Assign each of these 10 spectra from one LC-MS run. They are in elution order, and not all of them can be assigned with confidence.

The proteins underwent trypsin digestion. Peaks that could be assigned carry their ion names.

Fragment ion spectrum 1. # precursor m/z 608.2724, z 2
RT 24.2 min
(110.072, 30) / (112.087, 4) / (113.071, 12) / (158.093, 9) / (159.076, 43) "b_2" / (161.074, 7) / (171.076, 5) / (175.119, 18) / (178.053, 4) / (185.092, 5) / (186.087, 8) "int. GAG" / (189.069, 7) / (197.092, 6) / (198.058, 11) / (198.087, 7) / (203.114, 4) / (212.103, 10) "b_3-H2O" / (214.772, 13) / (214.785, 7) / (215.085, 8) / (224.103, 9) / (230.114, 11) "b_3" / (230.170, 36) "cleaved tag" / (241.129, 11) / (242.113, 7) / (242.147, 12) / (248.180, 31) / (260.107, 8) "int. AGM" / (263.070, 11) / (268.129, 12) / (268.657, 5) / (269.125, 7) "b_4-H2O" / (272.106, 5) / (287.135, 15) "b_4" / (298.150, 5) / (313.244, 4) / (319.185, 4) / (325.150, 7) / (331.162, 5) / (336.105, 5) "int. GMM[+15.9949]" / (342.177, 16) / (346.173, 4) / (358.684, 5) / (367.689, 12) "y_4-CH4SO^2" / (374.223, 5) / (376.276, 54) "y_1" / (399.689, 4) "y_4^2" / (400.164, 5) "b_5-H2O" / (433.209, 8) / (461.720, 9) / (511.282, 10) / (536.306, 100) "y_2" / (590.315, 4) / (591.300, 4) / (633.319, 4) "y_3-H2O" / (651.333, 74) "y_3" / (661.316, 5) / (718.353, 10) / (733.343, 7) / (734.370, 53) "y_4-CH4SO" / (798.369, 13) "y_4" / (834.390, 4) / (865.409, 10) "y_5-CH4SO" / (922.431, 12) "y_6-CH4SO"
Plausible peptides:
* TGAGMM[+15.9949]DC[+57.0215]K[+229.1629] (near certain)

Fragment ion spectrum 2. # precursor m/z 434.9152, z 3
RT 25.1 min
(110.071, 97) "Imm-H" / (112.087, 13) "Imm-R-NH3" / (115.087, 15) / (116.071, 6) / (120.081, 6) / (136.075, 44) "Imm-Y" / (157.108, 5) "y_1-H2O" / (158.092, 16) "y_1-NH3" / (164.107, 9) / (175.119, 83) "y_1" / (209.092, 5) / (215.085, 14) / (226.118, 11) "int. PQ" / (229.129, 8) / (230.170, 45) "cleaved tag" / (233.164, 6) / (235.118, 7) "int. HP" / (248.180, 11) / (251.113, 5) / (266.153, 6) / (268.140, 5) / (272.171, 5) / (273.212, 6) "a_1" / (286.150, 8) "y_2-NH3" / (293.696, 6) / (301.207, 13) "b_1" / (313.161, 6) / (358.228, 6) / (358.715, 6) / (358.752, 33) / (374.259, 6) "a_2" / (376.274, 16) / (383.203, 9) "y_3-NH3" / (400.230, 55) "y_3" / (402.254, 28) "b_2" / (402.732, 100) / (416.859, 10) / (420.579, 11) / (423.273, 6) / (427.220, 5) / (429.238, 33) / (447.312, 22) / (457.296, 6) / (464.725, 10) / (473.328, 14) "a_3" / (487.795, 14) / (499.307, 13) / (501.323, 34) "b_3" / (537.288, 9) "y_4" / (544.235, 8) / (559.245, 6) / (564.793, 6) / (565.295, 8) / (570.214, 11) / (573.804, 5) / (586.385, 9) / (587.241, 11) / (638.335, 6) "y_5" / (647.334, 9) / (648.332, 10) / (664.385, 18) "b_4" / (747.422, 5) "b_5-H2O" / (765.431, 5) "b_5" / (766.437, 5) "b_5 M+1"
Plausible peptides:
* [+229.1629]-ATVYTHPQR as its M+1 isotope (very likely)

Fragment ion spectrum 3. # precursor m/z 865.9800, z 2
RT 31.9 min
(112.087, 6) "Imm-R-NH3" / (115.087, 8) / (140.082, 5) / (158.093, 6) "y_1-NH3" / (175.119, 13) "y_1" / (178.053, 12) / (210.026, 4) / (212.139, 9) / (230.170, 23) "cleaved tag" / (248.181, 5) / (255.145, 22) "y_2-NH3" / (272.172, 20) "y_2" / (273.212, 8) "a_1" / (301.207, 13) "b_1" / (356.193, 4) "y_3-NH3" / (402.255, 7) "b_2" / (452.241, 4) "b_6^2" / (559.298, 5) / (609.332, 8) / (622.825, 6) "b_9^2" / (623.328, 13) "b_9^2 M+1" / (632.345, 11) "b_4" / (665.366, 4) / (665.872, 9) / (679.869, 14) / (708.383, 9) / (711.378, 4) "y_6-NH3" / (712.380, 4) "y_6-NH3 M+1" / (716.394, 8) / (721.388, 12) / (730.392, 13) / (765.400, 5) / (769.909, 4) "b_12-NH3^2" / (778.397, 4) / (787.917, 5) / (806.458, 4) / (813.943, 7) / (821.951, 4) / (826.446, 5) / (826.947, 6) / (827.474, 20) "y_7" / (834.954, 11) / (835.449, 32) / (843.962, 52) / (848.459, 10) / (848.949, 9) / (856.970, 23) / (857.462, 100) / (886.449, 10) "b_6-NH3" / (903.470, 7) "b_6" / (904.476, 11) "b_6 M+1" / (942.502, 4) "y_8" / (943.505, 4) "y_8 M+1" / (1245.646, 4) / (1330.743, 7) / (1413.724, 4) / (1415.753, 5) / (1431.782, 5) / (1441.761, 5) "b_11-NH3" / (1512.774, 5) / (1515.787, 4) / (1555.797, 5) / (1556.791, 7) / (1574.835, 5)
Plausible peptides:
* [+229.1629]-ATTERDVNQLTPR as its M+1 isotope (very likely)

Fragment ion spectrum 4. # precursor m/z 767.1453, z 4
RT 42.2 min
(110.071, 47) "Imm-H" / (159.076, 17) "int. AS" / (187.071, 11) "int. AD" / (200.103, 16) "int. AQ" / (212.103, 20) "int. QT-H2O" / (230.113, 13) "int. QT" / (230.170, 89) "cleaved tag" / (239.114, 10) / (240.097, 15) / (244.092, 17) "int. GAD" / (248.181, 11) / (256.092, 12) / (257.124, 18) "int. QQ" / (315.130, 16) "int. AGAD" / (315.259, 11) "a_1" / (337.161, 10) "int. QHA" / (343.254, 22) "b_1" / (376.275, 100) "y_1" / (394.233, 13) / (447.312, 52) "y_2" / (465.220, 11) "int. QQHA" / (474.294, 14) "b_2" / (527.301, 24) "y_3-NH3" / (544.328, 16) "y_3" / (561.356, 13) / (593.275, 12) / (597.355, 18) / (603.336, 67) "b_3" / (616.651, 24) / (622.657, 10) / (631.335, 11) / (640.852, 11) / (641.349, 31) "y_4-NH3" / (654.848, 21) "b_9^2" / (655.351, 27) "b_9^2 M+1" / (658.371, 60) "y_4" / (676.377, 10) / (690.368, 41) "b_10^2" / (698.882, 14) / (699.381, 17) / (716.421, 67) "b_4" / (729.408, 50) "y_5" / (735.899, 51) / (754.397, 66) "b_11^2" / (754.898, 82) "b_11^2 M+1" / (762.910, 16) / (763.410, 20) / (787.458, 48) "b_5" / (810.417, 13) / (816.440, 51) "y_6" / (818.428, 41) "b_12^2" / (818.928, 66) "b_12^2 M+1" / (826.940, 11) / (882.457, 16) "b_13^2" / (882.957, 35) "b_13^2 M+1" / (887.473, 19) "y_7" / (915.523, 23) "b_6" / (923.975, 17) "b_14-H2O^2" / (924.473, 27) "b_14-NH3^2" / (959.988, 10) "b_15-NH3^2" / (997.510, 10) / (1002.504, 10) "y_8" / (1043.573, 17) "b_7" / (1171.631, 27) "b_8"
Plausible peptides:
* [+229.1629]-LMEIAQQQHAQQQTAGADASANN[-17.0265]AK[+229.1629] (toss-up)
* [+229.1629]-LMEIAQQQHAQQQTAGADASAN[-17.0265]NAK[+229.1629] (long shot)
These differ only in where the modification sits.

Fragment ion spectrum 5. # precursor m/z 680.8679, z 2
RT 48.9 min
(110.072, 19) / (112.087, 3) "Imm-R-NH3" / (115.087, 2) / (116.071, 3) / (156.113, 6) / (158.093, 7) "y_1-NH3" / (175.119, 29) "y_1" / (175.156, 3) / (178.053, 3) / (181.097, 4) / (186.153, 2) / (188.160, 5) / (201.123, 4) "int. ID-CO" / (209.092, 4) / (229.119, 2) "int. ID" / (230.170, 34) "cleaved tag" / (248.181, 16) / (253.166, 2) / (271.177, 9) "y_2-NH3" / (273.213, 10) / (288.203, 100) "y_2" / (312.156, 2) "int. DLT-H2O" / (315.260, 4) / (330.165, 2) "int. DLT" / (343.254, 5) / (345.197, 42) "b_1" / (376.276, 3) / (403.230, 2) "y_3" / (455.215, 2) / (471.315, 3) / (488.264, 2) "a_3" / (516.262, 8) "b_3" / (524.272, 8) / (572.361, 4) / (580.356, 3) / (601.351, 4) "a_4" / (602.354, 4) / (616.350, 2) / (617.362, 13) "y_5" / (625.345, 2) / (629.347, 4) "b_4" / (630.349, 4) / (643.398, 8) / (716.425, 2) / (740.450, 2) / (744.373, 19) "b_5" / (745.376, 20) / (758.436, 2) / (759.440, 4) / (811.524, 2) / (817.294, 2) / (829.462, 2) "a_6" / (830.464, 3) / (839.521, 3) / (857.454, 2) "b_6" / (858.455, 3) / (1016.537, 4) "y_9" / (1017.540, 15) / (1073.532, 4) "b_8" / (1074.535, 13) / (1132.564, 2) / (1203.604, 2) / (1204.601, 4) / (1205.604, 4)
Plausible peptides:
* [+229.1629]-N[+0.9840]GNIDLTDLR (near certain)

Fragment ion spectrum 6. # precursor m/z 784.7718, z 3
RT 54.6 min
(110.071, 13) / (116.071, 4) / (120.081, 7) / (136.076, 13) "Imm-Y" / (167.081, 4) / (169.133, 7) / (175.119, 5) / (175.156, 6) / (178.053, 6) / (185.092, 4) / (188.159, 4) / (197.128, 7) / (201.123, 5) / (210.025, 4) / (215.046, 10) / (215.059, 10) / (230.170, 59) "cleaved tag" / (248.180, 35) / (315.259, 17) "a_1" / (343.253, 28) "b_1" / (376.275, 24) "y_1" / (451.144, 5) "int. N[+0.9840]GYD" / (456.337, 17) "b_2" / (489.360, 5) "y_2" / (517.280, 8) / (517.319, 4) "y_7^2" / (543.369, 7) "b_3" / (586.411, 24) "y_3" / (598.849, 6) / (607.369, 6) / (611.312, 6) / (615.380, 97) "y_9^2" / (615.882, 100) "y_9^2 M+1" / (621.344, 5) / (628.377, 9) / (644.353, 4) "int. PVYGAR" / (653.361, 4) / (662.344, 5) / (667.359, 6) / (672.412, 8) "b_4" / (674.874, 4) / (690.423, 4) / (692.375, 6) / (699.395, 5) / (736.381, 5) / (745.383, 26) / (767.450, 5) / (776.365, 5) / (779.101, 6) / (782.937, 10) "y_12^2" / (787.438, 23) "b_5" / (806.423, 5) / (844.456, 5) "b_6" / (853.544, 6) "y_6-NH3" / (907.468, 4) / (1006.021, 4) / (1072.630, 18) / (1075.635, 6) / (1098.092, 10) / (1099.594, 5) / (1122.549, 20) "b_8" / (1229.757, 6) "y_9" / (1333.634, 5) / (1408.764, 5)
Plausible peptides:
* [+229.1629]-LLSEN[+0.9840]GYDPVYGARPLK[+229.1629] as its M+1 isotope (very likely)

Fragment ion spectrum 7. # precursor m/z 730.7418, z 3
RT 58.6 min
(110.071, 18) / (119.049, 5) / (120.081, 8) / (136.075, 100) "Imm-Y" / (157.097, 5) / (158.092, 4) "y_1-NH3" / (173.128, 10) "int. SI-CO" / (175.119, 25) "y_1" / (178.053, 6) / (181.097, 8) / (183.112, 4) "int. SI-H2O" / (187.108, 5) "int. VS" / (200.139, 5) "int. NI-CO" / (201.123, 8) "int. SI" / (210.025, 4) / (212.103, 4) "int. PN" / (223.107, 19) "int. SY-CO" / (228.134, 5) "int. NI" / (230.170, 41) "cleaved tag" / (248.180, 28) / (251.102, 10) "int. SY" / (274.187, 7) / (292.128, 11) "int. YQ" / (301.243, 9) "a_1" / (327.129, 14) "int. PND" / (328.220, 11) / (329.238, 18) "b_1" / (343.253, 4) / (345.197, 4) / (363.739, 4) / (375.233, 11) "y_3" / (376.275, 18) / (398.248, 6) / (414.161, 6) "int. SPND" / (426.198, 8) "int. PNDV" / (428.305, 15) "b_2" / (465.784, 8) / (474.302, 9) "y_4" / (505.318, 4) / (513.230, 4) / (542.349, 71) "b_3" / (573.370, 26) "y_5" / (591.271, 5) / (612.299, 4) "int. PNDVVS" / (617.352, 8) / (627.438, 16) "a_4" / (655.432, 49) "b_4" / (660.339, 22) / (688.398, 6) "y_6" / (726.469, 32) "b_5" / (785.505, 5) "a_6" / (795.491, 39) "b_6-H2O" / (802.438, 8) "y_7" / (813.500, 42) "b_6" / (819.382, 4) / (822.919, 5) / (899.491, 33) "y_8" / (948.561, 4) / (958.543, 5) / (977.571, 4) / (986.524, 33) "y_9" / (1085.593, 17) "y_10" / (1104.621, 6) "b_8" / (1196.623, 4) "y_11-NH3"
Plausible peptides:
* [+229.1629]-VVNIASYQVSPNDVVSIR as its M+1 isotope (near certain)

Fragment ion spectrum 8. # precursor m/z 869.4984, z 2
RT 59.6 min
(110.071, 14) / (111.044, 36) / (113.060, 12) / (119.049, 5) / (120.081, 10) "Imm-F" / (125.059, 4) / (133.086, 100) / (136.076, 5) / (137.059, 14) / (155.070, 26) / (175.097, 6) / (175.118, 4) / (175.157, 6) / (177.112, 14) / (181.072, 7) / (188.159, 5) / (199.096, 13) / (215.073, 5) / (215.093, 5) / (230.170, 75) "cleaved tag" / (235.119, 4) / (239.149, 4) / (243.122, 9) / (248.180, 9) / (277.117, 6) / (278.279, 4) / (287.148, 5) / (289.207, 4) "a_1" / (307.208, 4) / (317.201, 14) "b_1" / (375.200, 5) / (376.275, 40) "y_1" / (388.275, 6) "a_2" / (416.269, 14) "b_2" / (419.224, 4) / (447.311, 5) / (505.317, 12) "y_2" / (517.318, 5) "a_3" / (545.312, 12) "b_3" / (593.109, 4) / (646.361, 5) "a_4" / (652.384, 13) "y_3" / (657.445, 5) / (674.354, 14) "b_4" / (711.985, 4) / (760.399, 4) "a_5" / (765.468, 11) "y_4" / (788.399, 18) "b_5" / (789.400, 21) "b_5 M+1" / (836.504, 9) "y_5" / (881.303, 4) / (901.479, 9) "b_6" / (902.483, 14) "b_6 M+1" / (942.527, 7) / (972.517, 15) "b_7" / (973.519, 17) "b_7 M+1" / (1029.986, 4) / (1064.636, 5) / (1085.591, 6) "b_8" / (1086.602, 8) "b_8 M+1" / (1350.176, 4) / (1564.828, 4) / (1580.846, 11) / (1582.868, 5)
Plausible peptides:
* [+229.1629]-SVEENLALFEK[+229.1629] as its M+1 isotope (near certain)

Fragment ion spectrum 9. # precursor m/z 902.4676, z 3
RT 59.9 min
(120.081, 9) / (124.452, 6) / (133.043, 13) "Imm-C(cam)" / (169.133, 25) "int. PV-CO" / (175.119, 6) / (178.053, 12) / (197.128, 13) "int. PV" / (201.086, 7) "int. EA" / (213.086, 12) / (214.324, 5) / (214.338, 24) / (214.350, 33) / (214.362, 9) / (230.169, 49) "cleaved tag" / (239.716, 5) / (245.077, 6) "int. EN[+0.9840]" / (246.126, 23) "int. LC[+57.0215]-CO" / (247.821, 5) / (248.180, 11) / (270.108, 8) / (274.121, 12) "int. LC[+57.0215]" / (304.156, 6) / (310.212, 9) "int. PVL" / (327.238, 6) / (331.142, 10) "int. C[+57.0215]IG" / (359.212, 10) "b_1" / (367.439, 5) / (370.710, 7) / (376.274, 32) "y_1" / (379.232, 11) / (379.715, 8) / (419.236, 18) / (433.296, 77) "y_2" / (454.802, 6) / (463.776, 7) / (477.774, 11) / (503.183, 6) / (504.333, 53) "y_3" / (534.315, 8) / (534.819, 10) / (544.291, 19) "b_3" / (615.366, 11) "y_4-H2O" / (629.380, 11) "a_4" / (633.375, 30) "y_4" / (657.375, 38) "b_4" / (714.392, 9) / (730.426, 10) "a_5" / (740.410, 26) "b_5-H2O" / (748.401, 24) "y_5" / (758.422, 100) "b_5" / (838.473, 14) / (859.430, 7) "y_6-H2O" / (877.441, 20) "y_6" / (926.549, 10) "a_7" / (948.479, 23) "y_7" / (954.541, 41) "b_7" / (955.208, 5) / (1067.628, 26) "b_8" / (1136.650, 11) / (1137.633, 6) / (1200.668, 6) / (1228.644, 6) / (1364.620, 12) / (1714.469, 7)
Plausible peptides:
* [+229.1629]-EQGLTPVLC[+57.0215]IGETEAEN[+0.9840]EAGK[+229.1629] as its M+1 isotope (very likely)

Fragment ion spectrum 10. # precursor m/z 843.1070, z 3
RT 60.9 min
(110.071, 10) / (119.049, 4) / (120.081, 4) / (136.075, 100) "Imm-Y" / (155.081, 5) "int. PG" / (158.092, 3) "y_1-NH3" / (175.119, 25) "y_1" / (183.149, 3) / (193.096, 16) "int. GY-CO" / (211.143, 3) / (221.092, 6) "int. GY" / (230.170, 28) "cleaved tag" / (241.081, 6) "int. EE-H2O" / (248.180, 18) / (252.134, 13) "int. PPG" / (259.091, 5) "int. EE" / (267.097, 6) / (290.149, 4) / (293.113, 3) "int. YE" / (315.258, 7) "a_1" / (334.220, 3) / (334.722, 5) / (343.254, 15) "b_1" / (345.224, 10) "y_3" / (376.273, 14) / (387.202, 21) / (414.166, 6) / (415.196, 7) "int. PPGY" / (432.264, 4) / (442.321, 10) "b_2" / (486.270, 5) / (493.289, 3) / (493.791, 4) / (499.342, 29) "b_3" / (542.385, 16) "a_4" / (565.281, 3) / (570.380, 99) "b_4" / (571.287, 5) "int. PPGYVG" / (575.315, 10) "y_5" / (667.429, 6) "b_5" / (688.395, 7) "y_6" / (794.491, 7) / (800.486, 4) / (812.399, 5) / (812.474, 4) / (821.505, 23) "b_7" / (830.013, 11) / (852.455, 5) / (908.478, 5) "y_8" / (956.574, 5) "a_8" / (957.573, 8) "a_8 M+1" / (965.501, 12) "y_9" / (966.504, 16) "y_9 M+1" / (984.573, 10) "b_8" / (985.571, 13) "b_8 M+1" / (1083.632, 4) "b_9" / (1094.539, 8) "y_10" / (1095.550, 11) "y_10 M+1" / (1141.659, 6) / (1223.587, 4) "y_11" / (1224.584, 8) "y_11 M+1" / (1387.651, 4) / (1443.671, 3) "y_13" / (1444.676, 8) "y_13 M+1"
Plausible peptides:
* [+229.1629]-LVGAPPGYVGYEEGGYLTEAVR as its M+1 isotope (near certain)